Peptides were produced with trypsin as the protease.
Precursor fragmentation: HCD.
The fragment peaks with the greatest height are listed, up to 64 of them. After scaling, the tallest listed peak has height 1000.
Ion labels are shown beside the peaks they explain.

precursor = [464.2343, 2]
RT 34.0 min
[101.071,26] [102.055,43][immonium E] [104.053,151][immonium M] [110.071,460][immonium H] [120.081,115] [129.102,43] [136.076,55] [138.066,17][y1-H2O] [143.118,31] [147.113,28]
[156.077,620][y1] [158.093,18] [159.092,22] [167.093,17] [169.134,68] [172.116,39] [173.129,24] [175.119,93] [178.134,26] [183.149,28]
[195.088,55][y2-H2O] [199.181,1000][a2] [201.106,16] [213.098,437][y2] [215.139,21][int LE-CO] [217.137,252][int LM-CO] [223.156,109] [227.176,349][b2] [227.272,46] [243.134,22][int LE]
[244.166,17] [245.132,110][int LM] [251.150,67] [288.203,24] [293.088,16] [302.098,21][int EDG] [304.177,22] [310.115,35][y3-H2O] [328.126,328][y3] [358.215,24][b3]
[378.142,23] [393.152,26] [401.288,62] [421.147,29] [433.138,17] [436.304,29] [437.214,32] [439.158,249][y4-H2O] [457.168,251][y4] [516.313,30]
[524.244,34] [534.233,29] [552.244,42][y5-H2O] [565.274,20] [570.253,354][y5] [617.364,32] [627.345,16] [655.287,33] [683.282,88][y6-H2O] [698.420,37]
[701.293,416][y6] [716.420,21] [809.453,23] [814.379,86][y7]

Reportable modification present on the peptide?
No, nothing to report.

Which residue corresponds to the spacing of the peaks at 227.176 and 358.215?
Measured gap 131.039 versus residue mass 131.040: a match to methionine (M).

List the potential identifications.
LLMLEDGH
P(correct): 0.99

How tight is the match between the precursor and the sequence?
By calculation the m/z is 464.2339, which means an error of +1.0 ppm.

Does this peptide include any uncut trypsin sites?
Missed cleavages: none.